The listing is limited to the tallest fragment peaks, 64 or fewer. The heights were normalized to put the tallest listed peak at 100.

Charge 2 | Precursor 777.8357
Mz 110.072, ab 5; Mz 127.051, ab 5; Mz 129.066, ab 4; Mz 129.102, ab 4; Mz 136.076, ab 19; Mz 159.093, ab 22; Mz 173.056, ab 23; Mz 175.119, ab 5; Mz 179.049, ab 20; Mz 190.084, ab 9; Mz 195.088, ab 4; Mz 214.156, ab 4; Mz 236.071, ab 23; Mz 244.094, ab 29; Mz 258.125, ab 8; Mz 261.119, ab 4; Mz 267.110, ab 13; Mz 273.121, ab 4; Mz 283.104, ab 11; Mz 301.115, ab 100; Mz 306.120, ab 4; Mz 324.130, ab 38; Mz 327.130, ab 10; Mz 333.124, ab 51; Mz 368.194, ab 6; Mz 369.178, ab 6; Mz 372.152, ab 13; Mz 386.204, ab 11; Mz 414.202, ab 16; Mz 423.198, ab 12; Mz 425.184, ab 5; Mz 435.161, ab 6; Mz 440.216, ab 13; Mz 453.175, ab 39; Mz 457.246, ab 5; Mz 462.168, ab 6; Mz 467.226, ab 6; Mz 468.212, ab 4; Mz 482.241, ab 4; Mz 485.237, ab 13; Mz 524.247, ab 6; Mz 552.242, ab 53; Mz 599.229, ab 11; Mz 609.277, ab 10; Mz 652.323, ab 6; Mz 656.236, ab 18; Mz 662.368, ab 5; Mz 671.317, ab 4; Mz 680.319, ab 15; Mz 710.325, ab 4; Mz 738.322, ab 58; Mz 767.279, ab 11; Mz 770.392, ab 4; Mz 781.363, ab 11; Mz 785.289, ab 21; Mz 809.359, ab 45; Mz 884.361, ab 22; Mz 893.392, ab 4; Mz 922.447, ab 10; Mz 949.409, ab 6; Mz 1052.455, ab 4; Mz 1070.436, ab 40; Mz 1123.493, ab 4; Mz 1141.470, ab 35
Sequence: GDQIAWVEGHEPGC[Carbamidomethyl]
Match probability: 0.99
PTMs: carbamidomethylation on C14
Formula: C66H95N19O23S
Intensity explained: 62%
Backbone bonds with an ion: 11 of 13
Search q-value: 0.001
Protein's organism: Homo sapiens
Observed mass: 1553.657 Da
Cleavage: one end was not made by the enzyme
Order not shown by the fragments: G1-D2, E8-G9
Fragment annotation:
mz,ion
110.072,imm(H)
159.093,imm(W)
173.056,b2
179.049,y1
195.088,internal GH
236.071,y2
244.094,internal DQ
258.125,internal AW
267.110,internal HE
273.121,a3
283.104,b3-H2O
301.115,b3
306.120,internal EGH-H2O
324.130,internal EGH
333.124,y3
386.204,a4
414.202,b4
423.198,internal VEGH
453.175,internal EGHE
457.246,a5
462.168,y4
467.226,b5-H2O
468.212,b5-NH3
485.237,b5
599.229,y5
671.317,b6
767.279,y7-H2O
770.392,b7
785.289,y7
884.361,y8
1070.436,y9
1141.470,y10

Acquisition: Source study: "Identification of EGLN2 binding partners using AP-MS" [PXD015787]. Sample species: Homo sapiens. GST pull-down from cell lysates; proteins reduced, alkylated and trypsin-digested overnight; peptides desalted and analysed by nanoLC-MS/MS on Easy nLC 1000 coupled to Q Exactive HF. The sample: material: cell lysate GST pull-down; extract: GST affinity purification, tryptic peptides. Proteins were digested with trypsin. Note that fragmentation was by HCD.